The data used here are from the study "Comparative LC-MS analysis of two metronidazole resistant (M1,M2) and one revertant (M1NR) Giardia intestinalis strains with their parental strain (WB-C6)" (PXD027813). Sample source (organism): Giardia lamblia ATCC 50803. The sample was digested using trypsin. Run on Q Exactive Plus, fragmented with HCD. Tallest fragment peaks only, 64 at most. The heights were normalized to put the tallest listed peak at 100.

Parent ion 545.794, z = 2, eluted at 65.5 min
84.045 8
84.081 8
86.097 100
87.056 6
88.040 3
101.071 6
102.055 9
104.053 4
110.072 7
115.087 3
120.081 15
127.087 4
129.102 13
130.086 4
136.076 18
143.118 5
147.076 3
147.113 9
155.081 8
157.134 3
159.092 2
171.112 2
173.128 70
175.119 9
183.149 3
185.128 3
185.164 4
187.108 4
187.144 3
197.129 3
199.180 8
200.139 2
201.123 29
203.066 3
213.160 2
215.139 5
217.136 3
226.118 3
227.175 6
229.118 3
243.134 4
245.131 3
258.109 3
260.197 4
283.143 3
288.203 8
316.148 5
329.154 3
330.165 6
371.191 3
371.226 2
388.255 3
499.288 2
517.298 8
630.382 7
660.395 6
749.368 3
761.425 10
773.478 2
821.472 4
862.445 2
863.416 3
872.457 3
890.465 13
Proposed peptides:
* SLEMIEQLK 99%
Modifications: none; Elemental formula: C47H83N11O16S; Calculated monoisotopic mass: 1089.5740 Da; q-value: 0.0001; Protein match: Kinesin-9 (GL50803_006404, A8BQA5); Order taken from the database: S1-L2
Annotation:
m/z 86.10: Imm-L/I
m/z 173.13: a2
m/z 201.12: b2
m/z 890.47: y7
m/z 129.10: y1-H2O
m/z 761.43: y6
m/z 147.11: y1
m/z 102.06: Imm-E
m/z 84.05: Imm-E-H2O
m/z 517.30: y4
m/z 84.08: Imm-K-NH3
m/z 630.38: y5
m/z 330.17: b3
m/z 101.07: Imm-Q
m/z 215.14: internal LE-CO
m/z 130.09: y1-NH3
m/z 260.20: y2
m/z 243.13: internal LE
m/z 104.05: Imm-M
m/z 371.19: internal IEQ
m/z 388.26: y3
m/z 258.11: internal EQ
m/z 245.13: internal MI
m/z 872.46: y7-H2O
m/z 217.14: internal MI-CO
m/z 499.29: y4-H2O
m/z 371.23: y3-NH3